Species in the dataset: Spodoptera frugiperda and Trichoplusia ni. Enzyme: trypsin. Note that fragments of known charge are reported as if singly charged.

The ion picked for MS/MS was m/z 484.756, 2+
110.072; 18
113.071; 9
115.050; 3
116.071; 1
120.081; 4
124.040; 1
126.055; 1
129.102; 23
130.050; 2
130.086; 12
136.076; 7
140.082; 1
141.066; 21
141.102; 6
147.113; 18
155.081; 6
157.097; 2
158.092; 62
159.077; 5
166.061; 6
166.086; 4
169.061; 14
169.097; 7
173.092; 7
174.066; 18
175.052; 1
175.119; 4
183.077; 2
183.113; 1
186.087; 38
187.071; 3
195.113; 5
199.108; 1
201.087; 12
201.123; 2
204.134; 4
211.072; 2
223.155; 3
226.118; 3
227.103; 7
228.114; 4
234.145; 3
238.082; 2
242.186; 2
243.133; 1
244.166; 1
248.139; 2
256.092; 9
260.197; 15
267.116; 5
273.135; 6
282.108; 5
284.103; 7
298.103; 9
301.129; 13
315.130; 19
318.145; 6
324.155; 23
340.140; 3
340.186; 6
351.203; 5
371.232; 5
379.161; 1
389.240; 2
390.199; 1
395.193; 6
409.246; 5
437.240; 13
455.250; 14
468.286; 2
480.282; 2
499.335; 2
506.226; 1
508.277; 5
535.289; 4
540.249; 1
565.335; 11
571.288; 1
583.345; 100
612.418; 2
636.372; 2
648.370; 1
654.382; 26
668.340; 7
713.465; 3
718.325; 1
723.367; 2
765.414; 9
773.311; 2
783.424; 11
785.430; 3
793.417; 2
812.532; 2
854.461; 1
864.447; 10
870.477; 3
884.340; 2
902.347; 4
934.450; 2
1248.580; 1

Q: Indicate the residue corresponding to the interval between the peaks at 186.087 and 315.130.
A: Subtraction gives 129.043, which matches the residue mass of glutamate (E) (129.043).

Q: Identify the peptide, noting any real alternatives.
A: NAEAPPELK (very high, 99%)

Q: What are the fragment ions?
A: 147.113 (y1 +K), 260.197 (y2 +L), 389.240 (y3 +E), 583.345 (y5 +PP), 654.382 (y6 +A), 783.424 (y7 +E), 854.461 (y8 +A), 186.087 (b2 +NA), 315.130 (b3 +E), 129.102 (y1-H2O), 130.086 (y1-NH3), 242.186 (y2-H2O), 371.232 (y3-H2O), 468.286 (y4-H2O), 565.335 (y5-H2O), 636.372 (y6-H2O), 765.414 (y7-H2O), 169.061 (b2-NH3), 298.103 (b3-NH3), 158.092 (a2), 141.102 (int(AP-CO)), 169.097 (int(AP)), 173.092 (int(AE-CO)), 183.077 (int(AE-H2O)), 195.113 (int(PP)), 199.108 (int(PE-CO)), 201.087 (int(AE)), 227.103 (int(PE)), 243.133 (int(EL)), 324.155 (int(PPE)), 340.186 (int(PEL)), 395.193 (int(EAPP)), 437.240 (int(PPEL))

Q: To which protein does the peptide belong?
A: GRB10-interacting GYF protein 2 isoform X1 (LOC118265250, A0A9R0E7U9, Spodoptera frugiperda), residues 92 to 100.

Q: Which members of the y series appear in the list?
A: y1, y2, y3, y5, y6, y7 and y8.

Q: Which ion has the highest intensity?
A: The peak at m/z 583.345 is the ion y5, which here means the last 5 residues (PPELK), charge 1+.